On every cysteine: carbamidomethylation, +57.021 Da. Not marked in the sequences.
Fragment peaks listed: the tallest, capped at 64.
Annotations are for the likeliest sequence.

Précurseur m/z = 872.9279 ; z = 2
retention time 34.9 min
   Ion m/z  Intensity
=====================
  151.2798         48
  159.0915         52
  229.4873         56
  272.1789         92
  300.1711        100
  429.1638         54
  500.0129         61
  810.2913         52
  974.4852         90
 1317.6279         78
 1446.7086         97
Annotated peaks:
Imm-W	159.0915
a2	272.1789
b2	300.1711
y8	974.4852
Sequence: LWENDISTEFTYVK
Estimated confidence: low, 60%
Measured neutral mass: 1743.841 Da

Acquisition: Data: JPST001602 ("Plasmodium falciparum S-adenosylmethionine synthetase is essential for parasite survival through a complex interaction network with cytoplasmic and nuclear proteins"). Experimental condition: organism: Plasmodium falciparum; strain: NF54; extract: streptavidin pull-down of biotinylated proteins; method: nanoLC-MS/MS Orbitrap Exploris 480 DDA positive mode. Peptides were produced with trypsin as the protease. Which fragmentation method? HCD.